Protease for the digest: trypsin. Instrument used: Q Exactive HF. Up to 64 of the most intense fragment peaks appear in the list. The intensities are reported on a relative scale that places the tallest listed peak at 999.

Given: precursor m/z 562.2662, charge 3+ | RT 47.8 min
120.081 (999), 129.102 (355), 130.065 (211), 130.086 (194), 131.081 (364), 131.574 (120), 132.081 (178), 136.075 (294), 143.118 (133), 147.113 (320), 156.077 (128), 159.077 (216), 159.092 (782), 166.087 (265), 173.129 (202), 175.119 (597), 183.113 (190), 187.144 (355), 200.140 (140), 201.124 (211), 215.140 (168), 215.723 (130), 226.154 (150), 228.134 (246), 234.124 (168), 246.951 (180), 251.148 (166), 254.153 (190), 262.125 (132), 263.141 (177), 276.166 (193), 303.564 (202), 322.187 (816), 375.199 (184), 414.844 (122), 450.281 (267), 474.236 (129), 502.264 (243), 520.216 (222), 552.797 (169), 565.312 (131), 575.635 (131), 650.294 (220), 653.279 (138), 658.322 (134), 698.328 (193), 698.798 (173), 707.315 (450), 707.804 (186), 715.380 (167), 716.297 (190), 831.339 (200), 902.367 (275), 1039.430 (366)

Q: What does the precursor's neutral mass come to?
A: 1683.777 Da, which is the difference m/z − 1.00728 multiplied by 3.

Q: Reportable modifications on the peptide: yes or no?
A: Affirmative: trioxidation on C10.

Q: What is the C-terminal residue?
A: R, that is, arginine.

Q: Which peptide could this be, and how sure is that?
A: GTINFLHADC[Trioxidation]DKFR (probable, 90%)

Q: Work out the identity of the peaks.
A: [(120.081, "imm F"), (131.081, "a2+"), (159.077, "b2+"), (175.119, "y1+"), (187.144, "internal TI-CO"), (200.140, "internal IN-CO"), (215.140, "internal TI"), (228.134, "internal IN"), (254.153, "b3-H2O+"), (322.187, "y2+"), (450.281, "y3+"), (520.216, "y8++"), (565.312, "y4+"), (650.294, "y10++"), (698.798, "y11-NH3++"), (707.315, "y11++"), (716.297, "y5+"), (831.339, "y6+"), (902.367, "y7+"), (1039.430, "y8+")]

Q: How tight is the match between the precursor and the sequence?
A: theoretical_mz=562.2631; error=+5.5 ppm.